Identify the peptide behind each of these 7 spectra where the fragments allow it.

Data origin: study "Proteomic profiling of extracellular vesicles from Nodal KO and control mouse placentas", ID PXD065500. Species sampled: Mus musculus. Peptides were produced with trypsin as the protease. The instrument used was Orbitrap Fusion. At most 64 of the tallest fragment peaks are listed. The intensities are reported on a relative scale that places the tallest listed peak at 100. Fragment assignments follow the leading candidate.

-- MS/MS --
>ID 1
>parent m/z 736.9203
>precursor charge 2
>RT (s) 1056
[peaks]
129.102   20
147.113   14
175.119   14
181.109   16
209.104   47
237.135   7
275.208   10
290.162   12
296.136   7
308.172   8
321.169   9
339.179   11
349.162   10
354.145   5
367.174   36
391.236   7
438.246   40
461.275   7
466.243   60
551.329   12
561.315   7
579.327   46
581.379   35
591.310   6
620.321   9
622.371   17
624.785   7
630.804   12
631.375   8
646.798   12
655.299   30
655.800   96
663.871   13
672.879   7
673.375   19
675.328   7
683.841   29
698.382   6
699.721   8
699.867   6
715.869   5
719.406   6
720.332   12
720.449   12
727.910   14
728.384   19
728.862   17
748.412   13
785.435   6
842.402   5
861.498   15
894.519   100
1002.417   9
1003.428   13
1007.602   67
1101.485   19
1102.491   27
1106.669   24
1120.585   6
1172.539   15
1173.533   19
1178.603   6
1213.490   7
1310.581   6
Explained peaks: 147.113 = y1 | 275.208 = y2 | 894.519 = y8 | 1007.602 = y9 | 1106.669 = y10 | 622.371 = y11^2+ | 367.174 = b4 | 466.243 = b5 | 579.327 = b6 | 663.871 = b13^2+ | 129.102 = y1-H2O | 349.162 = b4-H2O | 561.315 = b6-H2O | 591.310 = b12-NH3^2+ | 339.179 = a4 | 438.246 = a5 | 551.329 = a6 | 727.910 = precursor-H2O^2+ | 296.136 = internal GTH | 620.321 = internal PVTQGH
Peptide: AGTHVLPVTQGHKK
Probability correct: 0.99
Competing matches: nothing close
Elemental formula: C65H109N21O18

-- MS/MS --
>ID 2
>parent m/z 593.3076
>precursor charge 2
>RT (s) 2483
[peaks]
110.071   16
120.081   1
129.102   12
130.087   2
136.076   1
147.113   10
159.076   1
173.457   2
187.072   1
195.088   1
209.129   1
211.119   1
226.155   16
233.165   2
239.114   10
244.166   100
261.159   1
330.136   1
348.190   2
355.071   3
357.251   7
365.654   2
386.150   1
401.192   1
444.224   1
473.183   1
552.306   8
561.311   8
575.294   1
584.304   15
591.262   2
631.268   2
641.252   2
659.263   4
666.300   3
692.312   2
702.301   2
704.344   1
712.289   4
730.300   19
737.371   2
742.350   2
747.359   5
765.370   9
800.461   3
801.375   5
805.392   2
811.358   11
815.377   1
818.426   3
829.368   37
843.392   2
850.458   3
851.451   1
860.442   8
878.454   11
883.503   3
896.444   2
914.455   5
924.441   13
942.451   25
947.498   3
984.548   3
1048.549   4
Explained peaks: 147.113 = y1 | 244.166 = y2 | 357.251 = y3 | 947.498 = y8 | 1048.549 = y9 | 239.114 = b2 | 386.150 = b3 | 473.183 = b4 | 659.263 = b5 | 330.136 = b5^2+ | 730.300 = b6 | 365.654 = b6^2+ | 829.368 = b7 | 942.451 = b8 | 129.102 = y1-H2O | 130.087 = y1-NH3 | 226.155 = y2-H2O | 883.503 = y8-CH4SO | 984.548 = y9-CH4SO | 641.252 = b5-H2O | 666.300 = b6-CH4SO | 712.289 = b6-H2O | 765.370 = b7-CH4SO | 811.358 = b7-H2O | 878.454 = b8-CH4SO | 924.441 = b8-H2O | 211.119 = a2 | 631.268 = a5 | 702.301 = a6 | 801.375 = a7 | 914.455 = a8 | 561.311 = precursor-CH4SO^2+ | 584.304 = precursor-H2O^2+ | 444.224 = internal SWAV | 110.071 = imm(H)
Peptide: HTM[Oxidation]SWAVIPK
Probability correct: 0.99
Competing matches: nothing close
Elemental formula: C54H84N14O14S

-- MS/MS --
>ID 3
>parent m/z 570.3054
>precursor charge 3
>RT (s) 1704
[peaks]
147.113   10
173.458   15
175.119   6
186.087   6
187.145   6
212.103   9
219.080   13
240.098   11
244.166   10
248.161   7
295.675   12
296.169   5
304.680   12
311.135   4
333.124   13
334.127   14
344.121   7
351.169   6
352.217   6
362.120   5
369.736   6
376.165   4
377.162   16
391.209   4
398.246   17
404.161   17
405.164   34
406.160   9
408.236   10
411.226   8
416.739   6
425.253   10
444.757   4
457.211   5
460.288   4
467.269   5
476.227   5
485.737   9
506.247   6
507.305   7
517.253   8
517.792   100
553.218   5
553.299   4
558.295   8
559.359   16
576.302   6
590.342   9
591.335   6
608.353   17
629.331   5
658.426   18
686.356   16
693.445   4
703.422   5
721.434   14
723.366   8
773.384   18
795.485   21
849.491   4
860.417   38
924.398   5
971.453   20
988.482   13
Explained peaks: 147.113 = y1 | 248.161 = y2 | 411.226 = y3 | 558.295 = y4 | 629.331 = y5 | 686.356 = y6 | 773.384 = y7 | 860.417 = y8 | 988.482 = y9 | 408.236 = b4 | 507.305 = b5 | 608.353 = b6 | 304.680 = b6^2+ | 721.434 = b7 | 849.491 = b8 | 425.253 = b8^2+ | 971.453 = y9-NH3 | 485.737 = y9-H2O^2+ | 391.209 = b4-NH3 | 590.342 = b6-H2O | 591.335 = b6-NH3 | 295.675 = b6-H2O^2+ | 296.169 = b6-NH3^2+ | 703.422 = b7-H2O | 352.217 = b7-H2O^2+ | 416.739 = b8-NH3^2+ | 693.445 = a7
Peptide: KAAHVTIQSSGAFYTK
Probability correct: 0.99
Competing matches: nothing close
Elemental formula: C77H121N21O23

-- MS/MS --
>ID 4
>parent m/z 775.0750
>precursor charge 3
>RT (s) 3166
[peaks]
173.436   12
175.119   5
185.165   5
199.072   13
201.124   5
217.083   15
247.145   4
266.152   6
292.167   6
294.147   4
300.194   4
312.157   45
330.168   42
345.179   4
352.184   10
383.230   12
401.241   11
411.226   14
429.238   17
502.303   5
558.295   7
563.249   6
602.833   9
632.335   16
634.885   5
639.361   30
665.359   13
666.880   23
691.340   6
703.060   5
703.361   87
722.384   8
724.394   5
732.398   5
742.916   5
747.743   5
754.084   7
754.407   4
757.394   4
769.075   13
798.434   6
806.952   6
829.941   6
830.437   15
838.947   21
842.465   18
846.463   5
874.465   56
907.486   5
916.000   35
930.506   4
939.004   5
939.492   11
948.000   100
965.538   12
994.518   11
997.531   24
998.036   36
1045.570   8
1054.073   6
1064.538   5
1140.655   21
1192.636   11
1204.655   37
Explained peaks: 175.119 = y1 | 703.361 = y6 | 352.184 = y6^2+ | 994.518 = y8 | 1204.655 = y10 | 602.833 = y10^2+ | 666.880 = y11^2+ | 724.394 = y12^2+ | 838.947 = y14^2+ | 874.465 = y15^2+ | 948.000 = y16^2+ | 997.531 = y17^2+ | 1054.073 = y18^2+ | 703.060 = y18^3+ | 217.083 = b2 | 330.168 = b3 | 429.238 = b4 | 665.359 = b12^2+ | 639.361 = y6-CH4SO | 1140.655 = y10-CH4SO | 634.885 = y11-CH4SO^2+ | 806.952 = y14-CH4SO^2+ | 829.941 = y14-H2O^2+ | 830.437 = y14-NH3^2+ | 842.465 = y15-CH4SO^2+ | 916.000 = y16-CH4SO^2+ | 939.004 = y16-H2O^2+ | 939.492 = y16-NH3^2+ | 965.538 = y17-CH4SO^2+ | 1045.570 = y18-NH3^2+ | 199.072 = b2-H2O | 312.157 = b3-H2O | 411.226 = b4-H2O | 558.295 = b5-H2O | 757.394 = b7-H2O | 401.241 = a4 | 769.075 = precursor-H2O^3+ | 201.124 = internal SL | 247.145 = internal VF | 292.167 = internal YK | 300.194 = internal SLV | 345.179 = internal TDK | 502.303 = internal KPIY | 998.036 = y17^2+ M+1
Peptide: ESLVFAQTDKPIYKPGQM[Oxidation]VR
Probability correct: 0.98
Competing matches: nothing close
Elemental formula: C104H167N27O31S

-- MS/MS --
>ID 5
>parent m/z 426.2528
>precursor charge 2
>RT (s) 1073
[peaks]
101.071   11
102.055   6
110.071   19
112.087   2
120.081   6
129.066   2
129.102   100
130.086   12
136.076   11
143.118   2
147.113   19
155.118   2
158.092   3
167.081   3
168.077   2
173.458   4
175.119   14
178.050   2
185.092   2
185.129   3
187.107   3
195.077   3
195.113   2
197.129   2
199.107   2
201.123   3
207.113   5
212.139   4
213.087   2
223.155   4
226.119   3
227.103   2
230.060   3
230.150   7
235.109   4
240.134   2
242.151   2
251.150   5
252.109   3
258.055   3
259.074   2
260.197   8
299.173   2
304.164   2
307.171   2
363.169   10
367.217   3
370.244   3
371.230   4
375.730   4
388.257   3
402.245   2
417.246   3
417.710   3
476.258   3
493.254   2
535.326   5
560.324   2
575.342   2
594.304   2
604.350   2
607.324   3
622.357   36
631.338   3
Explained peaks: 147.113 = y1 | 260.197 = y2 | 388.257 = y3 | 535.326 = y4 | 622.357 = y5 | 375.730 = y6^2+ | 230.150 = b2 | 129.102 = y1-H2O | 130.086 = y1-NH3 | 370.244 = y3-H2O | 371.230 = y3-NH3 | 604.350 = y5-H2O | 367.217 = y6-NH3^2+ | 212.139 = b2-H2O | 299.173 = b3-H2O | 417.246 = precursor-H2O^2+ | 363.169 = internal SFQ | 476.258 = internal SFQL | 101.071 = imm(Q) | 120.081 = imm(F)
Peptide: TKSFQLK
Probability correct: 0.99
Competing matches: nothing close
Elemental formula: C39H66N10O11

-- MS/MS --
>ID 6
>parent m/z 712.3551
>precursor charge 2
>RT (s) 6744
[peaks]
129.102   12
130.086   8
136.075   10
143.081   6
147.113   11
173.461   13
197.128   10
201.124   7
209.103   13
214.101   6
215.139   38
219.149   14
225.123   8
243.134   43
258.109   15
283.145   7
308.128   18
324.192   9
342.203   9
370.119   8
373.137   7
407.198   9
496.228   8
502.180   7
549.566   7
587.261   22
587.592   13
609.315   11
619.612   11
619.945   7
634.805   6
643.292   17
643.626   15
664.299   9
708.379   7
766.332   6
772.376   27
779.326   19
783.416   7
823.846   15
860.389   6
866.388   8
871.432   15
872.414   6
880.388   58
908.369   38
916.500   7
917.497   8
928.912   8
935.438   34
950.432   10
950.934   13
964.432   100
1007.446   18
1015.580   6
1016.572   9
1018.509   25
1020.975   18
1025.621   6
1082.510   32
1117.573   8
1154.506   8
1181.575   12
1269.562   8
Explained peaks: 147.113 = y1 | 496.228 = y4 | 609.315 = y5 | 772.376 = y6 | 935.438 = y7 | 1082.510 = y8 | 1181.575 = y9 | 243.134 = b2 | 342.203 = b3 | 129.102 = y1-H2O | 130.086 = y1-NH3 | 201.124 = y2-NH3 | 708.379 = y6-CH4SO | 871.432 = y7-CH4SO | 1018.509 = y8-CH4SO | 1117.573 = y9-CH4SO | 225.123 = b2-H2O | 324.192 = b3-H2O | 215.139 = a2 | 587.261 = internal YYLM[Oxidation] | 136.075 = imm(Y)
Peptide: ELVFYYLM[Oxidation]MAK
Probability correct: 0.50
Competing matches: ELVFYYLMM[Oxidation]AK 0.45
The site of the modification is ambiguous.

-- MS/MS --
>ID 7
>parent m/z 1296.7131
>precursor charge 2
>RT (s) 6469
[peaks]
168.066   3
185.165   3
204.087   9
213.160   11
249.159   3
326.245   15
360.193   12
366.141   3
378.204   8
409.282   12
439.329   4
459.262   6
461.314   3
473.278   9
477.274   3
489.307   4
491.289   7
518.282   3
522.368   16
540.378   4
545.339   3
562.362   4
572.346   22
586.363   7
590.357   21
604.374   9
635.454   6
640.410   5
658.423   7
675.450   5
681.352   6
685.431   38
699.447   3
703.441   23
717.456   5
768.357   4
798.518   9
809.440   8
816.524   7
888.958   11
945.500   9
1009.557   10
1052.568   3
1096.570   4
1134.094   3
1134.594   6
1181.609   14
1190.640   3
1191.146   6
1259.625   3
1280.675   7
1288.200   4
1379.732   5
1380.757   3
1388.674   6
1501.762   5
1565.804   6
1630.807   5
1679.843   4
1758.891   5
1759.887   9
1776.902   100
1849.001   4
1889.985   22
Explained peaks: 518.282 = y4 | 681.352 = y5 | 809.440 = y6 | 1009.557 = y8 | 1181.609 = y10 | 1280.675 = y11 | 1379.732 = y12 | 1565.804 = y14 | 1679.843 = y15 | 1776.902 = y16 | 888.958 = y16^2+ | 1889.985 = y17 | 945.500 = y17^2+ | 1052.568 = y19^2+ | 1134.094 = y20^2+ | 1190.640 = y21^2+ | 213.160 = b2 | 326.245 = b3 | 489.307 = b4 | 590.357 = b5 | 703.441 = b6 | 816.524 = b7 | 1758.891 = y16-H2O | 1759.887 = y16-NH3 | 572.346 = b5-H2O | 685.431 = b6-H2O | 798.518 = b7-H2O | 185.165 = a2 | 461.314 = a4 | 562.362 = a5 | 675.450 = a6 | 1288.200 = precursor-NH3^2+ | 360.193 = internal LYT-H2O | 378.204 = internal LYT | 477.274 = internal VLYT | 491.289 = internal LYTI | 1134.594 = y20^2+ M+1 | 1191.146 = y21^2+ M+1 | 1380.757 = y12 M+1
Peptide: LVLYTILPNGEVVGDTVKYEIEK
Probability correct: 0.99
Competing matches: nothing close
Elemental formula: C120H194N26O37